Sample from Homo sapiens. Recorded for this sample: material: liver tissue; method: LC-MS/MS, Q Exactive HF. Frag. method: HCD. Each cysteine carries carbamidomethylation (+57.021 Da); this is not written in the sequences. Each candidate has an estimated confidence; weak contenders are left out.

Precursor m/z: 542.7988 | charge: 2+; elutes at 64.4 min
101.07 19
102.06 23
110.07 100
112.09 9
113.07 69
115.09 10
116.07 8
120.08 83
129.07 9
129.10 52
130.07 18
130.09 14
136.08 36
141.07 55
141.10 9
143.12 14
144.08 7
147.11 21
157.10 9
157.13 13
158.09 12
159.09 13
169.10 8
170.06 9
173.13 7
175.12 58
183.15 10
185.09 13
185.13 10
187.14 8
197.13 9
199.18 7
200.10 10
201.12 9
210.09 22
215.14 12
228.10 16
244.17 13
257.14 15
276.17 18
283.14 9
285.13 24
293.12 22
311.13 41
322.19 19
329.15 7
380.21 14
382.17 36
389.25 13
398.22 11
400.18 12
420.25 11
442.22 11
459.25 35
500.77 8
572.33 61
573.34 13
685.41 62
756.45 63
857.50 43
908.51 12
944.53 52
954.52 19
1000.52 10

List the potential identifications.
(+43.01)-PSTAILHFR
Estimated confidence: confident, 99%
Other possibilities: none close

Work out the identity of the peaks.
m/z 110.07: imm(H)
m/z 120.08: imm(F)
m/z 113.07: a1
m/z 756.45: y6
m/z 685.41: y5
m/z 572.33: y4
m/z 175.12: y1
m/z 141.07: b1
m/z 944.53: y8
m/z 857.50: y7
m/z 311.13: b3-H2O
m/z 382.17: b4-H2O
m/z 459.25: y3
m/z 285.13: internal HF
m/z 210.09: b2-H2O
m/z 322.19: y2
m/z 228.10: b2
m/z 257.14: internal HF-CO
m/z 157.13: internal AI-CO
m/z 400.18: b4
m/z 158.09: y1-NH3
m/z 442.22: y3-NH3
m/z 398.22: internal LHF
m/z 420.25: y7-H2O 2+
m/z 200.10: a2
m/z 185.13: internal AI
m/z 112.09: imm(R-NH3)
m/z 329.15: b3

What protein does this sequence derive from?
Microsomal glutathione S-transferase 1 (MGST1, P10620), residues 100 to 108.

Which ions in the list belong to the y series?
y1, y2, y3, y4, y5, y6, y7 and y8.

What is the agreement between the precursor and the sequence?
m/z calculated: 542.7985. Resulting error: +0.5 ppm.

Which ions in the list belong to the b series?
b1, b2, b3 and b4.